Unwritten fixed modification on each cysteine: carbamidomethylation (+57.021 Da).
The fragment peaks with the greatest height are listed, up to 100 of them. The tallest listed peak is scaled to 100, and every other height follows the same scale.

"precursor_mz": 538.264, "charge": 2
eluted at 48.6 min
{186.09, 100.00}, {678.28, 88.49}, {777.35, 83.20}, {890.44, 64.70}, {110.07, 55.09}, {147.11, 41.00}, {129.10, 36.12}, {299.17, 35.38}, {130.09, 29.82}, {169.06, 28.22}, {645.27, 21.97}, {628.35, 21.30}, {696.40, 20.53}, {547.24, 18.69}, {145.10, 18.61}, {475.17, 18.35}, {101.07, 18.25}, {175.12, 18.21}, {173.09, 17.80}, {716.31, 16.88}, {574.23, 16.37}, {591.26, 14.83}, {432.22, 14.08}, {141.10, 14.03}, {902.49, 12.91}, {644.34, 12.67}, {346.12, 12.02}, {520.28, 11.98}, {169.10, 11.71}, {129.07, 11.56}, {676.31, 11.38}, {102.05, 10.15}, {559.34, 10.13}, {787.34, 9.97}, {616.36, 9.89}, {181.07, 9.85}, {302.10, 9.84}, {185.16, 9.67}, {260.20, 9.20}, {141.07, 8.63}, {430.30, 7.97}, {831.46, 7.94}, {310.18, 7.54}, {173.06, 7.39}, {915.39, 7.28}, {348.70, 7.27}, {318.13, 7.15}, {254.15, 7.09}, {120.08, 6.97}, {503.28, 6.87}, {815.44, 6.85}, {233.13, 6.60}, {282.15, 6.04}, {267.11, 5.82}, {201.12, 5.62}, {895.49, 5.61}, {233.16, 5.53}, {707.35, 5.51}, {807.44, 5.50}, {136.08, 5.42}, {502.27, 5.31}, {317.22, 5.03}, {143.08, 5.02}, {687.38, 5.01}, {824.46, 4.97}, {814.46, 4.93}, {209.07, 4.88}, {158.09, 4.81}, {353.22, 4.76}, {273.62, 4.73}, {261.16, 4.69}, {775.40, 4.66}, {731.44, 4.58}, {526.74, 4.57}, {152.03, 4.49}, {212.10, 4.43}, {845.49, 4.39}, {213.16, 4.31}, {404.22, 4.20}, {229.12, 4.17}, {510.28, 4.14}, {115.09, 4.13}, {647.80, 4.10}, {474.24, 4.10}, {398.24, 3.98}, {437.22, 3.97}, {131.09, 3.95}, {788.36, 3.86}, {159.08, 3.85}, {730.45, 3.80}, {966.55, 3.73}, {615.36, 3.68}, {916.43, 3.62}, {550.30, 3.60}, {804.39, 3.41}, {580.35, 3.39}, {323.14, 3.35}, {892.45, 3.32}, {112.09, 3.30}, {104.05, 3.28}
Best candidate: GQLVMDQER
Confidence: high
Modified residues: none
Molecular formula: C43H74N14O16S
Neutral mass: 1074.513 Da
Order not shown by the fragments: G1-Q2, Q7-E8
Ions assigned:
ion	m/z
immonium Q	101.07
immonium E	102.05
immonium M	104.05
immonium R-17	112.09
a2	158.09
b2-17	169.06
y1	175.12
b2	186.09
b3-17	282.15
b3	299.17
b4	398.24
y3	432.22
y4	547.24
y5	678.28
y6	777.35
y7	890.44

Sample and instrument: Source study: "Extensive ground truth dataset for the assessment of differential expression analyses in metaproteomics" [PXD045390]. The protease here was trypsin. MS2 spectra: HCD, acquired on Orbitrap Exploris 480.